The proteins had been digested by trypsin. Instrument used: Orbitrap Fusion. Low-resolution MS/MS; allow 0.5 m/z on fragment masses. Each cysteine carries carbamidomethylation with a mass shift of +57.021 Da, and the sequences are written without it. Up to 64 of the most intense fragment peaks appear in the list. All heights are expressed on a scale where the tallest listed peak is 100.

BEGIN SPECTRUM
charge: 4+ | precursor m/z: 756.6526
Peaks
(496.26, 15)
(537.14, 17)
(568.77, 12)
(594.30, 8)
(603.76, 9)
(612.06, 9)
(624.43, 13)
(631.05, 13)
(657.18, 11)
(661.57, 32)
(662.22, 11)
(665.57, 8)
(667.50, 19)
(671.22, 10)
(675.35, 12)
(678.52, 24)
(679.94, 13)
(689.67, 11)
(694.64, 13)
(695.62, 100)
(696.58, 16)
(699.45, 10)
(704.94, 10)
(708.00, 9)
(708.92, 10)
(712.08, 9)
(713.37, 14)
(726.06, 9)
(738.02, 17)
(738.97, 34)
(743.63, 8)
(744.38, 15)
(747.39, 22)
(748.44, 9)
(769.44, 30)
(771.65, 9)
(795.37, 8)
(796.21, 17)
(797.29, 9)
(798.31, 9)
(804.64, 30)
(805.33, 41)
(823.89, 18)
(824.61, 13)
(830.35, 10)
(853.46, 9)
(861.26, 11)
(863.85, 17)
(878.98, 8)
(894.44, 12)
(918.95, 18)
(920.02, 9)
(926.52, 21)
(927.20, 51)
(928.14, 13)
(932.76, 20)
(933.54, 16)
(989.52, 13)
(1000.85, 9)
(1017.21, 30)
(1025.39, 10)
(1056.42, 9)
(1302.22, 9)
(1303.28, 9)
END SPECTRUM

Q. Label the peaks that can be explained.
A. 713.37 [y6]; 927.20 [y8]; 769.44 [y15²⁺]; 805.33 [y16²⁺]; 861.26 [y17²⁺]; 918.95 [y18²⁺]; 537.14 [b5 or y16³⁺]; 661.57 [y13²⁺ or y19-H2O³⁺]; 928.14 [y8+i]

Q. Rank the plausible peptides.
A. LNPLVSSLSLYDIANTPGVAADVSHVNTR - very high

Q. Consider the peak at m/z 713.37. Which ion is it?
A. The ion y6 accounts for m/z 713.37: the last 6 residues (SHVNTR), charge 1+.